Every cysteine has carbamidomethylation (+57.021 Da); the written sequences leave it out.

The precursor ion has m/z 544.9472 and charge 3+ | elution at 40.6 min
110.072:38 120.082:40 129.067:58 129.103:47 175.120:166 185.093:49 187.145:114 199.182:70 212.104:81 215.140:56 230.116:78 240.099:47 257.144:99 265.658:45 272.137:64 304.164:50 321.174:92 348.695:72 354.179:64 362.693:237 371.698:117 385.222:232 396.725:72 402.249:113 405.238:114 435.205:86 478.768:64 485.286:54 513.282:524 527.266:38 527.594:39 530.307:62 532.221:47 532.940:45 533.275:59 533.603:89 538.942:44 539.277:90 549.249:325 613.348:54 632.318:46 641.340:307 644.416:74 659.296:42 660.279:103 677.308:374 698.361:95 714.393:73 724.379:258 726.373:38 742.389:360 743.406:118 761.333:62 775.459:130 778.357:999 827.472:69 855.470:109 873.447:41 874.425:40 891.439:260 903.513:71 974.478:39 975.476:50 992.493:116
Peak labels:
mz,ion
175.120,y1
304.164,y2
435.205,y3
549.249,y4
677.308,y5
778.357,y6
891.439,y7
992.493,y8
272.137,b2
385.222,b3
513.282,b4
257.144,b4++
641.340,b5
321.174,b5++
742.389,b6
371.698,b6++
855.470,b7
478.768,b8++
532.221,y4-NH3
659.296,y5-H2O
660.279,y5-NH3
761.333,y6-NH3
974.478,y8-H2O
724.379,b6-H2O
362.693,b6-H2O++
485.286,a4
613.348,a5
714.393,a6
538.942,p-H2O+++
187.145,int. TL-CO
212.104,int. QT-H2O
215.140,int. TL
230.116,int. QT
Top hit: RDIQQTLTQNMER
Certainty: secure
Monoisotopic mass: 1631.8050 Da
Precursor mass error: +9.1 ppm
Matched intensity: 74%
Bonds covered: 11 of 12
Organism: Homo sapiens
Observed mass: 1631.820 Da

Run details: The biological material was derived from Homo sapiens. The protease here was trypsin. The experiment used HCD for fragmentation.